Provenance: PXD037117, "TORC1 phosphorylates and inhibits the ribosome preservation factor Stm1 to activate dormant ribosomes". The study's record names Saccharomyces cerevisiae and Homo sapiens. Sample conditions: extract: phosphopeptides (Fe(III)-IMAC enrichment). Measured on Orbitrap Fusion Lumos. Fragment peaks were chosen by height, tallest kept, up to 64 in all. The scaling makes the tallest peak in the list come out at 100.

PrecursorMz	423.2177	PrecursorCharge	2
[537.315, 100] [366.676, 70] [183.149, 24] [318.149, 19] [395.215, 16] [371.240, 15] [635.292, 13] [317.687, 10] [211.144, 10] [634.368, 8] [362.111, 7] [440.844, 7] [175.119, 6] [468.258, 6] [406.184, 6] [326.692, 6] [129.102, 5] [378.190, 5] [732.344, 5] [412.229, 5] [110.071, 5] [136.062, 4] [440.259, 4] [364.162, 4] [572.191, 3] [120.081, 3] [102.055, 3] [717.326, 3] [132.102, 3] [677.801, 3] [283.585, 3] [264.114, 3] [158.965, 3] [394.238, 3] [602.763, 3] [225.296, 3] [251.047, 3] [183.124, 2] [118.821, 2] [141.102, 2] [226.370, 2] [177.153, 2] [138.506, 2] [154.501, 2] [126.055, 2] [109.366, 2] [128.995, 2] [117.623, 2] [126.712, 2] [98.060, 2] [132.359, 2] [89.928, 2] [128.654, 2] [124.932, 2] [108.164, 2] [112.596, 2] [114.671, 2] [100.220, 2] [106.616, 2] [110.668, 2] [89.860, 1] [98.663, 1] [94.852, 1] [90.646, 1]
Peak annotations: no ion series assigned
Likeliest peptide: not identified
Observed mass: 844.421 Da